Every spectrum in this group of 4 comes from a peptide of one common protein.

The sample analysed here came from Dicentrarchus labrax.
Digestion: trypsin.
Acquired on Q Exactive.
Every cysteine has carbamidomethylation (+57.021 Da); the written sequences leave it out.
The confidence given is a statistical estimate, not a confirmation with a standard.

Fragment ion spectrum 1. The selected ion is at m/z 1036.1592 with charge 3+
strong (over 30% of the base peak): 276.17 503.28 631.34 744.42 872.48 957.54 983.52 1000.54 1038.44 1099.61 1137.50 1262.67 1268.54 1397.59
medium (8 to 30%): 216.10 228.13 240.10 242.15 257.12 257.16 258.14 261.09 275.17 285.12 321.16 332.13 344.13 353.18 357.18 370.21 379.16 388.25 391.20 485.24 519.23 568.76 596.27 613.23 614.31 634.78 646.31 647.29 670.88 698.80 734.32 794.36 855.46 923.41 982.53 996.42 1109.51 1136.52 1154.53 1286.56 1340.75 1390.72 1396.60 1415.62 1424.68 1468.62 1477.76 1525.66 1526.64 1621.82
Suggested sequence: QPGMLHFEDVMEAGSSQYVQQLQDLQK
Confidence: high
Ion assignments: internal-SQ = 216.10; internal-VQ = 228.13; internal-QL = 242.15; internal-QQ = 257.12; y2-H2O+ = 257.16; y2-NH3+ = 258.14; internal-ME = 261.09; y2+ = 275.17; internal-MEA = 332.13; internal-LQD = 357.18; internal-QQL = 370.21; internal-SQY = 379.16; y3+ = 388.25; internal-QYV = 391.20; internal-QLQD = 485.24; y4+ = 503.28; b9-H2O++ = 519.23; b10-H2O++ = 568.76; y5-NH3+ = 614.31; y5+ = 631.34; b11-NH3++ = 634.78; b6-H2O+ = 646.31; b6-NH3+ = 647.29; b12-H2O++ = 698.80; b13-H2O++ = 734.32; y6+ = 744.42; b7-NH3+ = 794.36; y7-NH3+ = 855.46; y7+ = 872.48; b8-NH3+ = 923.41; y8-H2O+ = 982.53; y8-NH3+ = 983.52; y8+ = 1000.54; b9-NH3+ = 1038.44; y9+ = 1099.61; b10-H2O+ = 1136.52; b10-NH3+ = 1137.50; b10+ = 1154.53; y10+ = 1262.67; b11-NH3+ = 1268.54; y11+ = 1390.72; b12-H2O+ = 1396.60; b12-NH3+ = 1397.59; b13-NH3+ = 1468.62; y12+ = 1477.76; b14-NH3+ = 1525.66; y14+ = 1621.82

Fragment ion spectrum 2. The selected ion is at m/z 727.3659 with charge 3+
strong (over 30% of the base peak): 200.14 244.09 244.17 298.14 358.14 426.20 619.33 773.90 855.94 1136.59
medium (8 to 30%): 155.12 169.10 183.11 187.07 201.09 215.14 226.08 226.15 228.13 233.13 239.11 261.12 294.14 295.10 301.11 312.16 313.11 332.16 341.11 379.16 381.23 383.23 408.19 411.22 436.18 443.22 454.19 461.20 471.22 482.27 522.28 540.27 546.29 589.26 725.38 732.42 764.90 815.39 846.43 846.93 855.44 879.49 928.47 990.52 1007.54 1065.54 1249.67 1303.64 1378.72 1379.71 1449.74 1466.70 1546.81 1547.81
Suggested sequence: GGENIYPAEIEQFLHTHPK
Confidence: high
Ion assignments: internal-PA = 169.10; internal-GE = 187.07; internal-NI-CO = 200.14; internal-AE = 201.09; b3-H2O+ = 226.08; y2-H2O+ = 226.15; internal-NI = 228.13; y4-NH3++ = 233.13; internal-HT = 239.11; b3+ = 244.09; y2+ = 244.17; internal-YP = 261.12; internal-PAE = 298.14; internal-GEN = 301.11; internal-YPA = 332.16; b4-NH3+ = 341.11; b4+ = 358.14; y3+ = 381.23; internal-PAEI = 411.22; a5+ = 443.22; b5-NH3+ = 454.19; internal-YPAE = 461.20; b5+ = 471.22; y4+ = 482.27; internal-PAEIE = 540.27; y5+ = 619.33; y12++ = 725.38; y6+ = 732.42; y13-H2O++ = 764.90; y13++ = 773.90; y14-H2O++ = 846.43; y14-NH3++ = 846.93; y14++ = 855.44; y14++ isotope = 855.94; y7+ = 879.49; y8-NH3+ = 990.52; y8+ = 1007.54; y9+ = 1136.59; y10+ = 1249.67; y11+ = 1378.72; y11+ isotope = 1379.71; y12+ = 1449.74; y13+ = 1546.81; y13+ isotope = 1547.81

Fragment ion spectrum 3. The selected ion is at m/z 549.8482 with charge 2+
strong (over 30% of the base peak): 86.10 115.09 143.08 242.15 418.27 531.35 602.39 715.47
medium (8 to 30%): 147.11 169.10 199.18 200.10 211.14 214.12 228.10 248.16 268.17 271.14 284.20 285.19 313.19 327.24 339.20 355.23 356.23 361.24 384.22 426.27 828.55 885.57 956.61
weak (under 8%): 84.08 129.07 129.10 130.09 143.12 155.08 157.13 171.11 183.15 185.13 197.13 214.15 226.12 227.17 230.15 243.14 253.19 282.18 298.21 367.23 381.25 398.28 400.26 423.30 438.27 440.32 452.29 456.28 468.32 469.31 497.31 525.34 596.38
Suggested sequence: AAAGLLALGLTK
Confidence: high
Ion assignments: immonium K-NH3 = 84.08; immonium L/I = 86.10; a2+ = 115.09; internal-AG = 129.07; y1-H2O+ = 129.10; y1-NH3+ = 130.09; b2+ = 143.08; internal-GL-CO = 143.12; y1+ = 147.11; internal-LA-CO = 157.13; internal-GL = 171.11; internal-LA = 185.13; internal-LL-CO = 199.18; internal-AAG = 200.10; b3+ = 214.12; internal-LL = 227.17; y2-H2O+ = 230.15; internal-AGL = 242.15; a4+ = 243.14; y2+ = 248.16; b4+ = 271.14; internal-GLL = 284.20; internal-LLA = 298.21; internal-AAGL = 313.19; internal-AGLL = 355.23; a5+ = 356.23; y3+ = 361.24; b5+ = 384.22; y4-H2O+ = 400.26; y4+ = 418.27; a6+ = 469.31; b6+ = 497.31; y5+ = 531.35; y6+ = 602.39; y7+ = 715.47; y8+ = 828.55; y9+ = 885.57; y10+ = 956.61

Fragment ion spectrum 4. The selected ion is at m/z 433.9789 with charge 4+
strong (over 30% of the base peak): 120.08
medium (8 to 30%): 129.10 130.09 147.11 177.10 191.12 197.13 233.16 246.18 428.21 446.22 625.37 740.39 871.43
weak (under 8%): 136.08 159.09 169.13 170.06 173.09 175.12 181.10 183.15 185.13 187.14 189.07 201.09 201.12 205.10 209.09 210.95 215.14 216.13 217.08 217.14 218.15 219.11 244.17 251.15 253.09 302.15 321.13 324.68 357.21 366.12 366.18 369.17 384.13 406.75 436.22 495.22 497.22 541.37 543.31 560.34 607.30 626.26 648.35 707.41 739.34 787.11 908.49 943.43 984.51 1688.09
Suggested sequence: KSETVGFIMDHLEVK
Confidence: high
Ion assignments: immonium F = 120.08; y1-H2O+ = 129.10; y1-NH3+ = 130.09; y1+ = 147.11; b3++ = 173.09; internal-GF-CO = 177.10; internal-TV = 201.12; internal-GF = 205.10; b2+ = 216.13; internal-SE = 217.08; y2+ = 246.18; internal-HL = 251.15; internal-DH = 253.09; y3-H2O+ = 357.21; internal-DHL = 366.18; internal-MDH = 384.13; b4-H2O+ = 428.21; y7++ = 436.22; b4+ = 446.22; internal-DHLE = 495.22; internal-IMDH = 497.22; y5+ = 625.37; y6+ = 740.39; y7+ = 871.43; y8+ = 984.51

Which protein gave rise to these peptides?
Medium-chain acyl-CoA ligase ACSF2, mitochondrial (acsf2, A0A8C4DG55).

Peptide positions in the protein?
AAAGLLALGLTK (109-120), QPGMLHFEDVMEAGSSQYVQQLQDLQK (220-246), KSETVGFIMDHLEVK (423-437), GGENIYPAEIEQFLHTHPK (510-528).

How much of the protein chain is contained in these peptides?
73 of 619 residues, which is 12%.